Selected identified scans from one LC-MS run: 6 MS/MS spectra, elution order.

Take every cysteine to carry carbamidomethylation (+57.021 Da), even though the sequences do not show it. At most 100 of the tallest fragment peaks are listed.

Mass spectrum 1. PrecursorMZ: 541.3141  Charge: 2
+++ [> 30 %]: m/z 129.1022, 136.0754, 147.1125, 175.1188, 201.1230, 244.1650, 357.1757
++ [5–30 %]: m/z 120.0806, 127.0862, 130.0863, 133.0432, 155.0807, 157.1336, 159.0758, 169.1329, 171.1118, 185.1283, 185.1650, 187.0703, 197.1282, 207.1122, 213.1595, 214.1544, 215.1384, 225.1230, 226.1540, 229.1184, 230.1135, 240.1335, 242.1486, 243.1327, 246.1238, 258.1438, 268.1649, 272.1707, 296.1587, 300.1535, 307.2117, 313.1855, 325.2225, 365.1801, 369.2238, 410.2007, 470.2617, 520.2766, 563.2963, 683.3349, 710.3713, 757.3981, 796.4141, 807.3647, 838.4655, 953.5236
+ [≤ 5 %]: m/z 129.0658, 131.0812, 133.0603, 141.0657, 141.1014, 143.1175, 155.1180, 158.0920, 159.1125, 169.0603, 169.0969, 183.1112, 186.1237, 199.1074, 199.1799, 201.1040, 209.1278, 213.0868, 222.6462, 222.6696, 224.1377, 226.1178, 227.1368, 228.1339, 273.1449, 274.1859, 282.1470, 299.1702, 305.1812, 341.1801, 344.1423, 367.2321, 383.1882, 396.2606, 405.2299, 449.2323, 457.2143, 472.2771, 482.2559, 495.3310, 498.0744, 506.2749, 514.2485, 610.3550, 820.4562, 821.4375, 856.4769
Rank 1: KPVAVDLDPK
Certainty: high, 99%
Formula: C49H84N12O15
Precursor error: -3.9 ppm
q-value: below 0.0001
From protein: Dynein axonemal heavy chain 17 (Dnah17, Q69Z23)
Ion assignments: 147.1125 y1, 244.1650 y2, 472.2771 y4, 856.4769 y8, 953.5236 y9, 226.1540 b2, 325.2225 b3, 396.2606 b4, 495.3310 b5, 610.3550 b6, 838.4655 b8, 129.1022 y1-H2O, 130.0863 y1-NH3, 227.1368 y2-NH3, 341.1801 y3-H2O, 209.1278 b2-NH3, 307.2117 b3-H2O, 820.4562 b8-H2O, 821.4375 b8-NH3, 268.1649 int PVA, 344.1423 int DLD, 367.2321 int PVAV

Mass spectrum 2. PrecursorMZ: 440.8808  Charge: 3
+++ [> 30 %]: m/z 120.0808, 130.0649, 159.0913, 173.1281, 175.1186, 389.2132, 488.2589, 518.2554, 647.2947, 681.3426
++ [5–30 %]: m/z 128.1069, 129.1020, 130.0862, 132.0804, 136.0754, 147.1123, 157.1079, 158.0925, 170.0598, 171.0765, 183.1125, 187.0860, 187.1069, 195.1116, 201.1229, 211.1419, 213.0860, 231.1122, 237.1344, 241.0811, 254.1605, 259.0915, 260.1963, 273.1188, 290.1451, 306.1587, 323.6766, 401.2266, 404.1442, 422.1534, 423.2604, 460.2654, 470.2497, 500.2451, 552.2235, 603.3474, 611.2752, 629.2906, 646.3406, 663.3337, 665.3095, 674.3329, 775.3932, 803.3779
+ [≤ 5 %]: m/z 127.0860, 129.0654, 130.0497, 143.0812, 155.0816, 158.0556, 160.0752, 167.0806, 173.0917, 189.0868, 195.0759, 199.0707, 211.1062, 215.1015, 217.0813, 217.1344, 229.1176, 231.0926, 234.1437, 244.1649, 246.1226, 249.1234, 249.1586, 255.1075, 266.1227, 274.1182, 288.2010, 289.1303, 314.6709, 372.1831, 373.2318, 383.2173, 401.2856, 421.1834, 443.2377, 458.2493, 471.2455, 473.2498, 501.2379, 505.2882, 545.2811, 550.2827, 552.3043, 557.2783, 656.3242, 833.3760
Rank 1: RPFSWEEVDR
Certainty: high, 99%
Formula: C59H85N17O18
Precursor error: -4.0 ppm
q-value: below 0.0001
From protein: Bromodomain-containing protein 1 (Brd1, G5E8P1)
Ion assignments: 175.1186 y1, 290.1451 y2, 389.2132 y3, 195.1116 y3++, 518.2554 y4, 647.2947 y5, 833.3760 y6, 254.1605 b2, 401.2266 b3, 488.2589 b4, 674.3329 b5, 803.3779 b6, 157.1079 y1-H2O, 158.0925 y1-NH3, 273.1188 y2-NH3, 372.1831 y3-NH3, 500.2451 y4-H2O, 629.2906 y5-H2O, 237.1344 b2-NH3, 383.2173 b3-H2O, 470.2497 b4-H2O, 656.3242 b5-H2O, 373.2318 a3, 460.2654 a4, 646.3406 a5, 187.1069 int VD-CO, 201.1229 int EV-CO, 211.1062 int EV-H2O, 215.1015 int VD, 229.1176 int EV, 241.0811 int EE-H2O, 246.1226 int SW-CO, 259.0915 int EE, 274.1182 int SW, 421.1834 int FSW, 120.0808 imm F, 159.0913 imm W

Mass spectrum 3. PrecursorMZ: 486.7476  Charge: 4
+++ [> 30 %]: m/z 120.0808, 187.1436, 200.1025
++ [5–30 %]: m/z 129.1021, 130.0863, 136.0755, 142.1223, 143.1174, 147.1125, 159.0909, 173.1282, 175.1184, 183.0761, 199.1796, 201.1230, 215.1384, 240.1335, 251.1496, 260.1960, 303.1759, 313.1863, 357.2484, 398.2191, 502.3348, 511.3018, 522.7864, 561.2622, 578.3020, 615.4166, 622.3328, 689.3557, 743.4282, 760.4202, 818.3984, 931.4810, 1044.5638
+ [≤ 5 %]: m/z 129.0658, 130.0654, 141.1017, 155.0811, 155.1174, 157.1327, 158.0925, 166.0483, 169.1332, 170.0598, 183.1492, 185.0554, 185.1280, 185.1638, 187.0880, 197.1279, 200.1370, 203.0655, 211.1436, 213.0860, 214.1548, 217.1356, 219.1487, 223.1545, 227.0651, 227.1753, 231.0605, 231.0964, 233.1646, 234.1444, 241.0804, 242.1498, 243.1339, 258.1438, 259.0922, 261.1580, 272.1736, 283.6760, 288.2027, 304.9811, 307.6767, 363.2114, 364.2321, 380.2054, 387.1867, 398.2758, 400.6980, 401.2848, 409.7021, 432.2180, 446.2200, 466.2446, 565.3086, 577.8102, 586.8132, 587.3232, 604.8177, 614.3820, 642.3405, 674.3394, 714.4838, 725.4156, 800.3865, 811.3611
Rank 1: FLHIMEDDSIEEKPLK
Certainty: high, 99%
Formula: C87H138N20O28S
Precursor error: -5.0 ppm
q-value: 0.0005
From protein: Lysine-specific demethylase 5A (Kdm5a, Q3UXZ9)
Ion assignments: 147.1125 y1, 260.1960 y2, 357.2484 y3, 614.3820 y5, 743.4282 y6, 261.1580 b2, 398.2191 b3, 511.3018 b4, 642.3405 b5, 129.1021 y1-H2O, 130.0863 y1-NH3, 725.4156 y6-H2O, 363.2114 y6-H2O++, 578.3020 y10-H2O++, 380.2054 b3-H2O, 233.1646 a2, 120.0808 imm F
Probable second peptide in the scan: TIAQLIEKEEQR (3+), giving 175.1184 y1, 215.1384 b2, 303.1759 y2, 432.2180 y3, 561.2622 y4, 689.3557 y5, 818.3984 y6, 931.4810 y7, 1044.5638 y8

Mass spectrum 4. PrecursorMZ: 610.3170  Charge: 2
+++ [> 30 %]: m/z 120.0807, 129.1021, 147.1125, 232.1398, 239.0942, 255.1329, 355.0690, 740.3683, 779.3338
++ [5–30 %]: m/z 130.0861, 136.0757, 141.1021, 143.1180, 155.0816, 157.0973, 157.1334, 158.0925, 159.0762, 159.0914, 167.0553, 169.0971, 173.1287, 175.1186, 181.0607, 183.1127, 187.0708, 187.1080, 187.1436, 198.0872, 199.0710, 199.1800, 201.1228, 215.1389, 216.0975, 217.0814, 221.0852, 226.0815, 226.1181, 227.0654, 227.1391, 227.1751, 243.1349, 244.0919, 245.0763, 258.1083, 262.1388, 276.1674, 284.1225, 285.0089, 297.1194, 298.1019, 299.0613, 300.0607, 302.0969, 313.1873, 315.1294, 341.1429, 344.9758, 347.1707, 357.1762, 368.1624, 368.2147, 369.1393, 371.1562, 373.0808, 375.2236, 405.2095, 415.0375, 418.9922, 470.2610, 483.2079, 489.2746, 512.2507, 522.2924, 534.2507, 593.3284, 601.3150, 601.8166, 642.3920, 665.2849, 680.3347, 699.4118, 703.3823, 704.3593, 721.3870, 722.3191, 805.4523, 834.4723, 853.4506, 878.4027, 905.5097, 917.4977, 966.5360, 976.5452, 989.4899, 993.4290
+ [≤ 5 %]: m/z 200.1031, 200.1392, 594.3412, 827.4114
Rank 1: QDAAIQAFLDK
Certainty: high, 99%
Formula: C54H86N14O18
Precursor error: -4.1 ppm
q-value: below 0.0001
From protein: IQ motif and ubiquitin-like domain-containing protein (Iqub, Q8CDK3)
Ion assignments: 147.1125 y1, 262.1388 y2, 375.2236 y3, 522.2924 y4, 593.3284 y5, 721.3870 y6, 834.4723 y7, 905.5097 y8, 976.5452 y9, 244.0919 b2, 315.1294 b3, 129.1021 y1-H2O, 130.0861 y1-NH3, 703.3823 y6-H2O, 704.3593 y6-NH3, 226.0815 b2-H2O, 227.0654 b2-NH3, 297.1194 b3-H2O, 298.1019 b3-NH3, 369.1393 b4-NH3, 680.3347 b7-H2O, 827.4114 b8-H2O, 216.0975 a2, 601.3150 precursor-H2O++, 258.1083 int DAA, 313.1873 int AIQ, 347.1707 int QAF, 120.0807 imm F, 601.8166 precursor-H2O++ isotope

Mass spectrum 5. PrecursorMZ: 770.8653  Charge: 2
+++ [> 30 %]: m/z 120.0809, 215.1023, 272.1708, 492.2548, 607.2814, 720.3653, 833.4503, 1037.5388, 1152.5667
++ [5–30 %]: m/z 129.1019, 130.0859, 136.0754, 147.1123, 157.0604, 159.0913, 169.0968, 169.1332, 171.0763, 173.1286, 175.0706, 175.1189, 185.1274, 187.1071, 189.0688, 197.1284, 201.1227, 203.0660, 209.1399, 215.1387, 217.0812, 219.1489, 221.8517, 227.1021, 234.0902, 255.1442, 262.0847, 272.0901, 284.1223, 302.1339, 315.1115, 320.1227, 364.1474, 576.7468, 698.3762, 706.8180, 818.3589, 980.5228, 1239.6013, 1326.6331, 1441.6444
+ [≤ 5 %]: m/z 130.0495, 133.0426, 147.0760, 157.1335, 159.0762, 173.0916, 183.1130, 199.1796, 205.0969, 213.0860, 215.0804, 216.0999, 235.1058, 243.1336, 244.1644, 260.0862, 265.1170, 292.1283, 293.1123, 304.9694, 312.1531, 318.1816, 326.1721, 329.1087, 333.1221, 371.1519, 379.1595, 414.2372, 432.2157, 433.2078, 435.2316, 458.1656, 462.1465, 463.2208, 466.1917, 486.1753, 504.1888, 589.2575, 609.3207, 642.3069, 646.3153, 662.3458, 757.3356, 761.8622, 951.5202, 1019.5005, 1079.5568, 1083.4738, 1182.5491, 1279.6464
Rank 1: CTAEQTLQSDFLK
Certainty: fairly high, 95%
Formula: C65H105N17O24S
Precursor error: -5.1 ppm
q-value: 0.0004
From protein: Cyclin-dependent kinase 12 (Cdk12, Q14AX6)
Ion assignments: 147.1123 y1, 609.3207 y5, 951.5202 y8, 1079.5568 y9, 1279.6464 y11, 262.0847 b2, 333.1221 b3, 129.1019 y1-H2O, 130.0859 y1-NH3, 315.1115 b3-H2O, 133.0426 a1, 234.0902 a2, 761.8622 precursor-H2O++, 284.1223 int TAE-H2O, 302.1339 int TAE, 463.2208 int SDFL, 120.0809 imm F

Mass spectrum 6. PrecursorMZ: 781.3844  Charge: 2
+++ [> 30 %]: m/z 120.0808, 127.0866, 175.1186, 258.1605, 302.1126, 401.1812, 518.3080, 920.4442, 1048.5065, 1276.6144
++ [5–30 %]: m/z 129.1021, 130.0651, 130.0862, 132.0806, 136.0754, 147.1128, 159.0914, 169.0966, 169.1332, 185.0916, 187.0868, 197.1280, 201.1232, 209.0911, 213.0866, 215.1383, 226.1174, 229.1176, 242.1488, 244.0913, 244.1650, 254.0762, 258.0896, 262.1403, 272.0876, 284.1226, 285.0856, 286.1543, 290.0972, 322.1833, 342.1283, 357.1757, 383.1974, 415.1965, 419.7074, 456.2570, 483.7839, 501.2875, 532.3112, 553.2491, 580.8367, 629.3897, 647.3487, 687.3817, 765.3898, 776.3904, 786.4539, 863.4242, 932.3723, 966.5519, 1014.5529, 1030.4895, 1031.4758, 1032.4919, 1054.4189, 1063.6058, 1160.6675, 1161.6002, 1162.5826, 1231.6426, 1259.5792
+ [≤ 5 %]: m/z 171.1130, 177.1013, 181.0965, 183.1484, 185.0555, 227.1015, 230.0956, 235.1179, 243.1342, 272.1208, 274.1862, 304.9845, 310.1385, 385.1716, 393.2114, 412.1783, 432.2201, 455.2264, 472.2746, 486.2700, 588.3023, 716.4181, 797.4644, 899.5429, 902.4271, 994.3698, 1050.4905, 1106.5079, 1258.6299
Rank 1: VWDLQGSEEPVFR
Certainty: high, 99%
Formula: C71H104N18O22
Precursor error: -1.9 ppm
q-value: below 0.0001
From protein: WD repeat-containing protein 74 (Wdr74, Q8VCG3)
Ion assignments: 175.1186 y1, 322.1833 y2, 518.3080 y4, 647.3487 y5, 776.3904 y6, 863.4242 y7, 432.2201 y7++, 920.4442 y8, 1048.5065 y9, 1276.6144 y11, 286.1543 b2, 401.1812 b3, 902.4271 y8-H2O, 1030.4895 y9-H2O, 1031.4758 y9-NH3, 1259.5792 y11-NH3, 258.1605 a2, 169.1332 int PV-CO, 197.1280 int PV, 201.1232 int DL-CO, 209.0911 int EP-H2O, 227.1015 int EP, 229.1176 int DL, 242.1488 int LQ, 302.1126 int WD, 357.1757 int DLQ, 415.1965 int WDL, 120.0808 imm F, 159.0914 imm W
Probable second peptide in the scan: DSSLPPHILEVIDK (2+), giving 147.1128 y1, 262.1403 y2, 290.0972 b3, 716.4181 y6, 1063.6058 y9, 1160.6675 y10

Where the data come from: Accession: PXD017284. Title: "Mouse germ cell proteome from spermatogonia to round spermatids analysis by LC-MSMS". The sample originates from Mus musculus. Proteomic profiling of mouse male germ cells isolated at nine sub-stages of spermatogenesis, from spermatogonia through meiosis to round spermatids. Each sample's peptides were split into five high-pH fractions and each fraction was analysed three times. Sample details: material: male germ cells; time: round spermatids; fraction: fraction 1. Enzyme used for proteolysis: trypsin. The spectra come from Q Exactive HF, and fragmentation was by HCD.